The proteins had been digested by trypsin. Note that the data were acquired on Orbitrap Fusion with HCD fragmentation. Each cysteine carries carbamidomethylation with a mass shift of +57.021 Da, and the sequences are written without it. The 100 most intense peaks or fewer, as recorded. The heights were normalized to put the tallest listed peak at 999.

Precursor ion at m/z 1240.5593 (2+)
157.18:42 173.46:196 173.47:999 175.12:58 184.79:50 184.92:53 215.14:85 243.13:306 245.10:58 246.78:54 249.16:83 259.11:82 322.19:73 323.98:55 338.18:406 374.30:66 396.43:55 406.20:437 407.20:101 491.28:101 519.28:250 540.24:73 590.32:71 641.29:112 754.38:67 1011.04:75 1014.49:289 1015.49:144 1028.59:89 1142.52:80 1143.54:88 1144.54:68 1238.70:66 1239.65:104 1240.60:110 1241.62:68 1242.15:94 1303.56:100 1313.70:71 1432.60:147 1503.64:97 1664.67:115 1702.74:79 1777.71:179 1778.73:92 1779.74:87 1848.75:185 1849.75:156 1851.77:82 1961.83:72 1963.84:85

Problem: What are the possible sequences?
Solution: IEYIIANCAECEPYLTSDYR (confidence 0.99)

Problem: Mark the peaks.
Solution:
y1+	175.12
a2+	215.14
b2+	243.13
y2+	338.18
b3+	406.20
b3+ iso1	407.20
a4+	491.28
b4+	519.28
y4+	540.24
y5+	641.29
y8+	1014.49
y8+ iso1	1015.49
y9+	1143.54
y9+ iso1	1144.54
y10+	1303.56
y11+	1432.60
y12+	1503.64
y14+	1777.71
y15+	1848.75
y15+ iso1	1849.75
y16+	1961.83

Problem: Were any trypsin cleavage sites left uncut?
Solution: Missed sites: 0.

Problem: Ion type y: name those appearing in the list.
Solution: y1, y2, y4, y5, y8, y9, y10, y11, y12, y14, y15 and y16.

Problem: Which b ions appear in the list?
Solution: b2, b3 and b4.

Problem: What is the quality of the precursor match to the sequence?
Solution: Theoretical m/z 1240.5591; mass error +0.2 ppm.